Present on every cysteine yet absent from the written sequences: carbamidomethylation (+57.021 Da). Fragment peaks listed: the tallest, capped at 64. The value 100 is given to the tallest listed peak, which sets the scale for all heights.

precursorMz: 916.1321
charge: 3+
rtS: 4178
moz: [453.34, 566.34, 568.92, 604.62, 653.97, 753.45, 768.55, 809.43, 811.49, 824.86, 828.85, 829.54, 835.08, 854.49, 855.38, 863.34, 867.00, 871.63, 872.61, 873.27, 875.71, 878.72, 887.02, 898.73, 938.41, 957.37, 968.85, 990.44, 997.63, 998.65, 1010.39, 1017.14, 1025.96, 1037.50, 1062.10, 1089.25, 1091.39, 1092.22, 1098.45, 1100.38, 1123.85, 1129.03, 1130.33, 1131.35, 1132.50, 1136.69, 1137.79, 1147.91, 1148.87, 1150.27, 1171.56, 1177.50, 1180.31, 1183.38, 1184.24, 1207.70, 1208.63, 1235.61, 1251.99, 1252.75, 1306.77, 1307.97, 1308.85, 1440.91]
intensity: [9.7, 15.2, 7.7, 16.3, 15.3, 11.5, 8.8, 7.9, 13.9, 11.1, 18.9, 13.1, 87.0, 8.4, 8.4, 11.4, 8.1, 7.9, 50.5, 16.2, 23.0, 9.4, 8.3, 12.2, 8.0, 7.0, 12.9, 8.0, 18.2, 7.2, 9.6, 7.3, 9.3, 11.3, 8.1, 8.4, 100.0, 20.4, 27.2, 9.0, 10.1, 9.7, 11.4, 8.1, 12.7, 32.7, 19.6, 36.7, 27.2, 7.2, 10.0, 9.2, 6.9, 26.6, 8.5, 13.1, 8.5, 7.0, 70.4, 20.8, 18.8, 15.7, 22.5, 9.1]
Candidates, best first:
  AALNNPEVEVVAVNDLTDANMLAHLL (99%)
Modified residues: none
Monoisotopic mass: 2745.4007 Da
Cleavages seen: 13 of 25
Protein match: Glyceraldehyde-3-phosphate dehydrogenase 1 (gapA, P09124)
Organism: Bacillus subtilis
Precursor neutral mass: 2745.374 Da
Cleavage: one end was not made by the enzyme
Stretches of unproven order: A1-V8, N14-D15, L16-T17, D18-A19, N20-M21
Explained peaks: y4 = 453.34, y5 = 566.34, y7 = 811.49, y9 = 997.63, y13 = 1440.91, b8 = 809.43, b9 = 938.41, b10 = 1037.50, b11 = 1136.69, b11(2+) = 568.92, b12 = 1207.70, b13 = 1306.77, b13(2+) = 653.97, b15(2+) = 768.55, b17(2+) = 875.71, b21(2+) = 1091.39, b22(2+) = 1147.91, b23(2+) = 1183.38, b24(2+) = 1251.99, y22-H2O(2+) = 1180.31, y9+i = 998.65, b11+i = 1137.79, b12+i = 1208.63

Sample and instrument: Source species: Bacillus subtilis subsp. subtilis str. 168. Experimental condition: strain: 168 trp+; material: cells (intracellular proteins); extract: Arg-C digest; method: LTQ Orbitrap Elite, CID. Peptides were fragmented with CID. The fragment scans are low resolution (about ±0.5 m/z).